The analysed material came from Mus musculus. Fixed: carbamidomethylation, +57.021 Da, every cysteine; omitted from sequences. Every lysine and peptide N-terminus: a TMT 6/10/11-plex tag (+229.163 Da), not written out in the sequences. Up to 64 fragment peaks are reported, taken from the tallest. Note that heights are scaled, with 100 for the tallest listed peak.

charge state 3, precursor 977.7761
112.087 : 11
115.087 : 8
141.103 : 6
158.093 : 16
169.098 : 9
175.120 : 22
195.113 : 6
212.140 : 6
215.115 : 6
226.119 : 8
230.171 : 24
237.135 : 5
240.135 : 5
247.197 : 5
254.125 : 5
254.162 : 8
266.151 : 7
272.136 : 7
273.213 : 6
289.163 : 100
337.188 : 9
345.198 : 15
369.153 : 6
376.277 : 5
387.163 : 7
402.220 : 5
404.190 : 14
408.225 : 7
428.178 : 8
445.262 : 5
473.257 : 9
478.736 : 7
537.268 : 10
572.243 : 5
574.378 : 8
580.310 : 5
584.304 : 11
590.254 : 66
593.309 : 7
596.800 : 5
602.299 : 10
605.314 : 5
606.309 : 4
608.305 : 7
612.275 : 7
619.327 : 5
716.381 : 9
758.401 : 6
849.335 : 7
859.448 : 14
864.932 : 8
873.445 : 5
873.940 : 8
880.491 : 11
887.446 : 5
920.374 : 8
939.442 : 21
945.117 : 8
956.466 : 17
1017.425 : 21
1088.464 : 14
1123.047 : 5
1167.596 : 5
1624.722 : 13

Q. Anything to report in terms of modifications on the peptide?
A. Yes (phosphorylation on S7).

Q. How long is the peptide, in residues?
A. The peptide has 27 residues.

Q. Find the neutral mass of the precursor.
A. 2930.306 Da, the result of (m/z minus 1.00728) times 3.

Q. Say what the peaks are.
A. 112.087 immonium R-NH3; 141.103 int. PA-CO; 158.093 y1-NH3; 169.098 int. PA; 175.120 y1; 195.113 int. PP; 215.115 y2-NH3; 226.119 int. PAG; 230.171 intact tag; 240.135 int. PAA; 254.162 int. PR; 266.151 int. PPA; 272.136 y3-NH3; 289.163 y3; 337.188 int. PPAA; 345.198 b1; 387.163 y4-NH3; 402.220 b2; 404.190 y4; 408.225 int. PPAAA; 428.178 int. PAGSD; 445.262 a3; 473.257 b3; 478.736 b7-H3PO4(2+); 537.268 int. PPAAAE; 572.243 y6-H2O; 590.254 y6; 602.299 b4; 605.314 b9-H3PO4(2+); 758.401 b5; 849.335 y9; 859.448 a6; 873.445 b15-H3PO4(2+); 873.940 b15-H3PO4(2+) 13C; 887.446 b6; 920.374 y10; 939.442 y20(2+); 945.117 p-H3PO4(3+); 956.466 b7-H3PO4; 1017.425 y11; 1088.464 y12; 1624.722 y18

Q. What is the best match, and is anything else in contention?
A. DGAERES(+79.97)PRPPAAAEAPAGSDGEDGGR
How sure: high, 99%